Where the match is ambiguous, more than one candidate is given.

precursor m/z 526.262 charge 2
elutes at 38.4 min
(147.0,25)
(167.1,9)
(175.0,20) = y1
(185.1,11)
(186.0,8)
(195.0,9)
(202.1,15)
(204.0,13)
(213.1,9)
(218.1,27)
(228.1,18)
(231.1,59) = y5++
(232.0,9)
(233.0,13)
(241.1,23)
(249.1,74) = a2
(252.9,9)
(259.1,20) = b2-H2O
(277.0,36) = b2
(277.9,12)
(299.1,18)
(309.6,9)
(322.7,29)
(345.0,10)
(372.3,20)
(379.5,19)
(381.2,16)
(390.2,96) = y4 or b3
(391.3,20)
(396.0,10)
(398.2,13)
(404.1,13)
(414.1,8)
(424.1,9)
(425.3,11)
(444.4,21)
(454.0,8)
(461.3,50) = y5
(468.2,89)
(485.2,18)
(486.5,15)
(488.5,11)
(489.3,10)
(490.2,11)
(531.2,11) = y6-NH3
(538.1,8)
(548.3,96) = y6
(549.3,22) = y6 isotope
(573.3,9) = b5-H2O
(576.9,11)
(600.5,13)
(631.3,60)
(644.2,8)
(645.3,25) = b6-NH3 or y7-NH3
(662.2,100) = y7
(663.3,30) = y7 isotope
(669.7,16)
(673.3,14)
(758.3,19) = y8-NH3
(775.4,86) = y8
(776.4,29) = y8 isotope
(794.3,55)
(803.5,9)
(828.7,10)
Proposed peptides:
1) EFLNSAGASR (99%)
Modified residues: none | Backbone bonds with an ion: 5 of 9 | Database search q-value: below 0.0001 | Protein: Phosphoribosylamine--glycine ligase (purD, D6GSD6) | Protein's organism: Filifactor alocis | Observed mass: 1050.509 Da | Residues whose order the peaks leave open: E1-F2, A6-S9

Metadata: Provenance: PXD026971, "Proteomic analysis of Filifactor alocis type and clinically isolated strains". Organism of origin: Filifactor alocis. Sample details: material: cells; medium: fastidious anaerobe agar; time: 3 days; extract: tryptic digest (PreOmics iST). Digestion of the proteins employed trypsin. MS/MS on Orbitrap Fusion, fragmentation by HCD. Fragment m/z values are accurate only to about 0.5.